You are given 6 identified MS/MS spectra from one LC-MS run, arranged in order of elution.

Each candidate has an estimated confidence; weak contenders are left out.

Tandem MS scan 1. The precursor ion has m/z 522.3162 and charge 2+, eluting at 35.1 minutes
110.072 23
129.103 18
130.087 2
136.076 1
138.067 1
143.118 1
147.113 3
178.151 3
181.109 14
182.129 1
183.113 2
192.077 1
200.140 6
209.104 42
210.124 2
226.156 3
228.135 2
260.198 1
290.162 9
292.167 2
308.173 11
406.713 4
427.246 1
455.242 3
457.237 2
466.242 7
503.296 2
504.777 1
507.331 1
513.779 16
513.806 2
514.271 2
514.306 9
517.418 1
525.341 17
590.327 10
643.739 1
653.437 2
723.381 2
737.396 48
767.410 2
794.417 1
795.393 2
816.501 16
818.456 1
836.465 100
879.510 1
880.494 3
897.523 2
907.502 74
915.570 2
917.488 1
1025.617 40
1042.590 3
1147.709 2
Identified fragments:
147.113  y1
260.198  y2
525.341  y5
653.437  y6
816.501  y7
915.570  y8
228.135  b2
897.523  b8
129.103  y1-18
130.087  y1-17
210.124  b2-18
767.410  b7-17
879.510  b8-18
880.494  b8-17
200.140  a2
513.806  precursor-17^2
136.076  immonium Y
Peptide: QVYKPPALK 0.90
Bonds covered: 6 of 8; From protein: Zinc finger C2HC domain-containing protein 1A (ZC2HC1A, Q96GY0); Protein positions: 167-175; Measured neutral mass: 1042.618 Da

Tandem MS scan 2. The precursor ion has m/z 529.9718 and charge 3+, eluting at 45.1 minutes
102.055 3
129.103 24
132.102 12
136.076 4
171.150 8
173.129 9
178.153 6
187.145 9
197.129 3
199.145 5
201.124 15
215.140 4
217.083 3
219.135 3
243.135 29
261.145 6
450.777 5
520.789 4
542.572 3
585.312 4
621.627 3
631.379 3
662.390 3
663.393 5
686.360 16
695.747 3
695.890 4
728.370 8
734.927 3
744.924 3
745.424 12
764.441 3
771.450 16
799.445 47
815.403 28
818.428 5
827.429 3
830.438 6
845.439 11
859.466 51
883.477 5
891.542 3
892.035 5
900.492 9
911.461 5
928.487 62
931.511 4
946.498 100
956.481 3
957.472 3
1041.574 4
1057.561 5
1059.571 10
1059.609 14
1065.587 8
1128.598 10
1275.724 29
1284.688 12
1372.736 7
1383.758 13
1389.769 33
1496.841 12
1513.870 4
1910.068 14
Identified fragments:
1065.587  y8
1275.724  y10
1389.769  y11
744.924  y12^2
199.145  b2
799.445  b7
1372.736  y11-17
171.150  a2
102.055  immonium E
Peptide: VVNPLFEKRPKNF 0.90
Bonds covered: 5 of 12; From protein: Large ribosomal subunit protein eL8 (RPL7A, P62424); Protein positions: 27-39; Measured neutral mass: 1586.894 Da
Apparently also in the isolation window: ISNNRTLEL (2+), giving y1 132.102, b2 201.124, y2 261.145, b5 585.312, y5 631.379, b6 686.360, y6 745.424, y7 859.466, b8 928.487, y8 946.498

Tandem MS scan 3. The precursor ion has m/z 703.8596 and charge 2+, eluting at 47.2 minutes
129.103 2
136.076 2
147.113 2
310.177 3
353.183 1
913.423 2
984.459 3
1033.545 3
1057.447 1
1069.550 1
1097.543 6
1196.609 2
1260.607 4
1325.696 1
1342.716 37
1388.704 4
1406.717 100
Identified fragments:
147.113  y1
310.177  y2
353.183  b3
913.423  b7
984.459  b8
1097.543  b9
1260.607  b10
129.103  y1-18
1033.545  b9-64
1196.609  b10-64
1069.550  a9
1406.717  precursor
136.076  immonium Y
Peptide: (pyro)-QLQEQM(ox)RALYK 0.90
Bonds covered: 5 of 10; From protein: Desmoplakin (DSP, P15924); Protein positions: 144-154; Measured neutral mass: 1405.705 Da

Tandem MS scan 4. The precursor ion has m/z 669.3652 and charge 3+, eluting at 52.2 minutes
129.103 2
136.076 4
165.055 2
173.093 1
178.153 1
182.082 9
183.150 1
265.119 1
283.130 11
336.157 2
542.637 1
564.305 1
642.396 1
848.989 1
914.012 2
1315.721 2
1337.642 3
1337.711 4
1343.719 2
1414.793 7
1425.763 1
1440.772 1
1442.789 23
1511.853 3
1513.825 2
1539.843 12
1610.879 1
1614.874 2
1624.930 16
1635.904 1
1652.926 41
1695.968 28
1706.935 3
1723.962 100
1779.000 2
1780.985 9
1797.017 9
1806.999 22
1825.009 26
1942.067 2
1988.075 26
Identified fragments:
182.082  y1
283.130  y2
564.305  y5
1343.719  b11
1442.789  b12
1539.843  b13
1652.926  b14
1723.962  b15
1825.009  b16
265.119  y2-18
336.157  y3-18
1425.763  b12-17
1635.904  b14-17
1706.935  b15-17
1806.999  b16-18
1315.721  a11
1414.793  a12
1511.853  a13
1624.930  a14
1695.968  a15
1797.017  a16
173.093  int. AT
136.076  immonium Y
Peptide: MFSRPFRKHGVVPLATY 0.90
Bonds covered: 6 of 16; From protein: Large ribosomal subunit protein eL21 (RPL21, P46778); Protein positions: 14-30; Measured neutral mass: 2005.074 Da

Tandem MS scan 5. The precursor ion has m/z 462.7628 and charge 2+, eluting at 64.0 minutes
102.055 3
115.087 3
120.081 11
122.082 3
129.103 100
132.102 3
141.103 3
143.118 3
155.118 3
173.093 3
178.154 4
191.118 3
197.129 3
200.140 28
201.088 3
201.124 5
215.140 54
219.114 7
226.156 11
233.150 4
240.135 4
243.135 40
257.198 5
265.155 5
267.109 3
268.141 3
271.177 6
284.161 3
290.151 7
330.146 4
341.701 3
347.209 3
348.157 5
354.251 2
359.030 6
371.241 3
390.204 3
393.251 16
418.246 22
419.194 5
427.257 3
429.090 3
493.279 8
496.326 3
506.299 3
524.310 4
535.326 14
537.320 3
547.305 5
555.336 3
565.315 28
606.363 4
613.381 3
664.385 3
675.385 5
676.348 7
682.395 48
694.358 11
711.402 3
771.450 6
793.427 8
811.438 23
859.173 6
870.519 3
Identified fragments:
265.155  y2
393.251  y3
535.326  y5
682.395  y6
341.701  y6^2
811.438  y7
243.135  b2
390.204  b3
793.427  y7-18
215.140  a2
271.177  int. AAK
290.151  int. FAA
330.146  int. EFA-18
347.209  int. AKF
348.157  int. EFA
418.246  int. FAAK
419.194  int. EFAA
102.055  immonium E
120.081  immonium F
Peptide: IEFAAKFV 0.99
Bonds covered: 5 of 7; From protein: Condensin complex subunit 3 (NCAPG, Q9BPX3); Protein positions: 69-76; Measured neutral mass: 923.511 Da

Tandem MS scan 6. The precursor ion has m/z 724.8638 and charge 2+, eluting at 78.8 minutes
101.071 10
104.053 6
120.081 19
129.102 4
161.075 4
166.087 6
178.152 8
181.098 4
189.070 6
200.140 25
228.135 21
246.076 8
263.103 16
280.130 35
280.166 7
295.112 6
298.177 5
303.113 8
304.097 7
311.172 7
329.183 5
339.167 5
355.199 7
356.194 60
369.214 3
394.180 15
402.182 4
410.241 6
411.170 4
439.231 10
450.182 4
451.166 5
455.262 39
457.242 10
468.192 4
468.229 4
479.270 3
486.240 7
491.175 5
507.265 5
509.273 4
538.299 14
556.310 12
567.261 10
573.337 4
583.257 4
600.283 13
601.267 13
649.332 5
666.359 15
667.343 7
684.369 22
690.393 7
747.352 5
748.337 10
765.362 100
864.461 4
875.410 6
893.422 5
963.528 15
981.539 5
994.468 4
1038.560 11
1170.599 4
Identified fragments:
166.087  y1
280.130  y2
411.170  y3
468.192  y4
567.261  y5
765.362  y7
893.422  y8
994.468  y9
228.135  b2
356.194  b3
455.262  b4
556.310  b5
684.369  b6
981.539  b9
1038.560  b10
263.103  y2-17
450.182  y4-18
451.166  y4-17
747.352  y7-18
748.337  y7-17
875.410  y8-18
339.167  b3-17
538.299  b5-18
666.359  b6-18
667.343  b6-17
864.461  b8-18
963.528  b9-18
200.140  a2
161.075  int. GM-28
189.070  int. GM
280.166  int. PTV-18
298.177  int. PTV
303.113  int. GMN
311.172  int. QVT-18
329.183  int. QVT
355.199  int. PTVG
402.182  int. VGMN
457.242  int. QVTQ
486.240  int. PTVGM
600.283  int. PTVGMN
101.071  immonium Q
104.053  immonium M
120.081  immonium F
Peptide: NLQVTQPTVGMNF 0.99
Bonds covered: 10 of 12; From protein: Small ribosomal subunit protein eS17 (RPS17, P08708); Protein positions: 116-128; Measured neutral mass: 1447.713 Da

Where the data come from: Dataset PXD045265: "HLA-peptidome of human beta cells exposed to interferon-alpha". Sample organism: Homo sapiens. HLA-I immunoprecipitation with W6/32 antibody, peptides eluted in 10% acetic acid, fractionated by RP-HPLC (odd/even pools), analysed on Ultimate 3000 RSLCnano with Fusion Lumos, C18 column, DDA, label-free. Sample conditions: strain: ECN90 beta-cell line; material: pancreatic beta cells; treatment: interferon-alpha; fraction: odd HPLC fractions pool. Peptides analyzed as is, no protease digest.